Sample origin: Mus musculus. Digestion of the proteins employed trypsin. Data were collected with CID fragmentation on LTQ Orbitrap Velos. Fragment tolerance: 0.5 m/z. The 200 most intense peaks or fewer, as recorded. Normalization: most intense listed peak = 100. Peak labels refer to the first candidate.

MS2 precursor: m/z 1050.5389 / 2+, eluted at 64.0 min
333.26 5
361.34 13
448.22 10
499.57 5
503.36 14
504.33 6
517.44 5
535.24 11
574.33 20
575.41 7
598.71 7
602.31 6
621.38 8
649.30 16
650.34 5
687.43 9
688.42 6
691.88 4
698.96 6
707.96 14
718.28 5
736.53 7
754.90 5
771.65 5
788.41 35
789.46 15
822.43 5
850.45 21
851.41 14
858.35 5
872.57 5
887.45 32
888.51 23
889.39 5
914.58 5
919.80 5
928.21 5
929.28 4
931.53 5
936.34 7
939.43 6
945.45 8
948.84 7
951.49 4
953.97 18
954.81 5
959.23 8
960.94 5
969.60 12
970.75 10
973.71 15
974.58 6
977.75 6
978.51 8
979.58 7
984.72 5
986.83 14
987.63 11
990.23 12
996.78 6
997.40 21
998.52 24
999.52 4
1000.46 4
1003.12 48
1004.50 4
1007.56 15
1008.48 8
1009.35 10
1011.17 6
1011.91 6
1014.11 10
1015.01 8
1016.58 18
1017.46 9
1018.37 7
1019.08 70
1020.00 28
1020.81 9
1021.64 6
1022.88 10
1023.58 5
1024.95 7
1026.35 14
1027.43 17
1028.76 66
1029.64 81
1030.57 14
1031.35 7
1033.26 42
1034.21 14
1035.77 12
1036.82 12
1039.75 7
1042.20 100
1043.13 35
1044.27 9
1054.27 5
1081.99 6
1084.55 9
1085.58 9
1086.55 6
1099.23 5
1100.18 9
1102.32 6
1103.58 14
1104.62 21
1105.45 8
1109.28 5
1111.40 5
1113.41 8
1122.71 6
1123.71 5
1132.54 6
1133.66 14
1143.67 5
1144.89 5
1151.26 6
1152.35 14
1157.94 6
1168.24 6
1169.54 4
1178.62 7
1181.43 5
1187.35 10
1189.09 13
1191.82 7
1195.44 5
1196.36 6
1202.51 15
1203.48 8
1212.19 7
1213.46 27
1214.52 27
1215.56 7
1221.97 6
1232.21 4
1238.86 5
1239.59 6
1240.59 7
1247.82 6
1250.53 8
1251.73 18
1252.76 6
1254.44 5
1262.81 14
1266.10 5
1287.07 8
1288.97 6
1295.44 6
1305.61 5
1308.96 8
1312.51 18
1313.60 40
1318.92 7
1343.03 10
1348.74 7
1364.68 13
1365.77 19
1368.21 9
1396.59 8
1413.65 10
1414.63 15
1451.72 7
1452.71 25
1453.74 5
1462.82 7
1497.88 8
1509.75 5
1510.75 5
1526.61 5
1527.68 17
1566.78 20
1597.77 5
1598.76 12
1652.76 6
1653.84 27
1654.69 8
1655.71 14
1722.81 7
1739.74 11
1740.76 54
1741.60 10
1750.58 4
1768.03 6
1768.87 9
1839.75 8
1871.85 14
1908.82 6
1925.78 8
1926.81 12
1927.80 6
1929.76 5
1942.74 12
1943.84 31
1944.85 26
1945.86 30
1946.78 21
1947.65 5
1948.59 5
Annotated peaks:
- y5+, 503.36
- y6+, 574.33
- y7+, 687.43
- y8+, 788.41
- y9+, 887.45
- y10+, 1016.58
- y11+, 1103.58
- y12+, 1250.53
- y13+, 1364.68
- y14+, 1451.72
- y16+, 1652.76
- y17+, 1739.74
- b2+, 448.22
- b3+, 535.24
- b4+, 649.30
- b6+, 850.45
- b7+, 997.40
- b8+, 1084.55
- b9+, 1213.46
- b10+, 1312.51
- b11+, 1413.65
- b12+, 1526.61
- b13+, 1597.77
- y10-H2O+, 998.52
- y11-H2O+, 1085.58
- y17-NH3+, 1722.81
- b5-H2O+, 718.28
- b9-H2O+, 1195.44
- b9-NH3+, 1196.36
- b10-NH3+, 1295.44
- b11-NH3+, 1396.59
- b12-NH3+, 1509.75
- b17-NH3+, 1908.82
- a6+, 822.43
- y5+ isotope, 504.33
- y6+ isotope, 575.41
- b4+ isotope, 650.34
- y8+ isotope, 789.46
- b6+ isotope, 851.41
- y9+ isotope, 888.51
- y10+ isotope, 1017.46
- b12-NH3+ isotope, 1510.75
Ranking:
1) [TMT6plex]-MSSNSNFSEVTLAGLASR | 0.99
Mods: a TMT 6/10/11-plex tag on the N-terminus; Molecular formula: C85[13C]4H147N24[15N]O31S; Precursor error: +5.3 ppm; Intensity explained: 21%; Bonds covered: 13 of 17; Observed mass: 2099.063 Da; Order taken from the database: G14-R18